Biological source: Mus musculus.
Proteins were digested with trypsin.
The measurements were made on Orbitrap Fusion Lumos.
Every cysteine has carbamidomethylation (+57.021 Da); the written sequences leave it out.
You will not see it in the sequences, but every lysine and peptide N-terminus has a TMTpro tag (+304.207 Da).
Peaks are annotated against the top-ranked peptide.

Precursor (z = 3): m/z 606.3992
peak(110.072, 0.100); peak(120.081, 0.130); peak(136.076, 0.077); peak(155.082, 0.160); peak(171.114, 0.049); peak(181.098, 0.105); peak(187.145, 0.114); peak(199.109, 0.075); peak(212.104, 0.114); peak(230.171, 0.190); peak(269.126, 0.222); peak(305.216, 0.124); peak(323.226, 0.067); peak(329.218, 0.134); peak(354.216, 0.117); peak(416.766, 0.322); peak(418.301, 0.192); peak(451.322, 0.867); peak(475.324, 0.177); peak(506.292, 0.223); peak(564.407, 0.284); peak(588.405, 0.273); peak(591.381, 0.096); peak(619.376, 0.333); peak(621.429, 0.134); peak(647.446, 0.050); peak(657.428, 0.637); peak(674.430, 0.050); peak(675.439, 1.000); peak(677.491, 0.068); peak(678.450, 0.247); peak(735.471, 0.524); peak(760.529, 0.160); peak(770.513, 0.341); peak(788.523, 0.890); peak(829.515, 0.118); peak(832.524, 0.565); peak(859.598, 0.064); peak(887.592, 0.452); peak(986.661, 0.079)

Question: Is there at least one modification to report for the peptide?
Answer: The answer is no.

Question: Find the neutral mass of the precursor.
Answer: With 1.00728 as the proton mass, (m/z − 1.00728) × 3 = 1816.176 Da.

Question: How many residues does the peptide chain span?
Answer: Length: 11 residues.

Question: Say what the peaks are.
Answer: 305.216 = whole tag, 451.322 = y1, 506.292 = b2, 564.407 = y2, 591.381 = a3, 619.376 = b3, 647.446 = y9-H2O(2+), 677.491 = y3, 829.515 = b5

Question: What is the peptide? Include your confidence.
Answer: NSIPIPTIIIK
Assignment confidence: confident
Probably co-isolated: LGLSLVVPGGGIK (3+), giving 475.324 = b2, 588.405 = b3, 621.429 = y3, 675.439 = b4, 678.450 = y4, 735.471 = y5, 788.523 = b5, 832.524 = y6, 887.592 = b6, 986.661 = b7